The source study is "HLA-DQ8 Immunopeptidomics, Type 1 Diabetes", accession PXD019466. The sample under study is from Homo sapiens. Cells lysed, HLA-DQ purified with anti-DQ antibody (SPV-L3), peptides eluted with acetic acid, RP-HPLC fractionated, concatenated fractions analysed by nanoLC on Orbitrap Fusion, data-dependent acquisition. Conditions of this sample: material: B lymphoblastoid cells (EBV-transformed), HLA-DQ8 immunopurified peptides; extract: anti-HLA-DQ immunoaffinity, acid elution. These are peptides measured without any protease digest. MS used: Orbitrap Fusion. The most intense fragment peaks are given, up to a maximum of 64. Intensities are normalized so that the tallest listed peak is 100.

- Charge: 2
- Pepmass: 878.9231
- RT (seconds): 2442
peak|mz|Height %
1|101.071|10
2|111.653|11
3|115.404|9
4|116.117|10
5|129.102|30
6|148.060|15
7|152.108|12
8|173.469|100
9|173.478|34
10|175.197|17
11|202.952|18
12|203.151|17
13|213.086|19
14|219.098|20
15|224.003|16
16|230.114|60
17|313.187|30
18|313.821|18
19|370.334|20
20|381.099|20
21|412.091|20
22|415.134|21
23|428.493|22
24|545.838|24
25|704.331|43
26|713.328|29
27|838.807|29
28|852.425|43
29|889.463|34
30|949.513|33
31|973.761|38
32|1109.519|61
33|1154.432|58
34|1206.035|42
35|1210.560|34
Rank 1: DPSKPGGNVEGATQSLAE - 90%
Modified residues: none; Calculated monoisotopic mass: 1755.8275 Da; Mass error: +2.3 ppm; Cleavages seen: 7 of 17; Protein's organism: Homo sapiens; Order taken from the database: D1-P2, S3-V9, E10-A12, Q14-S15
Peak identities: 101.071 immonium Q, 148.060 y1, 213.086 b2, 219.098 y2, 230.114 GAT internal, 313.187 PSK internal, 704.331 b15-H2O++, 713.328 b15++, 852.425 b9, 1109.519 b12, 1210.560 b13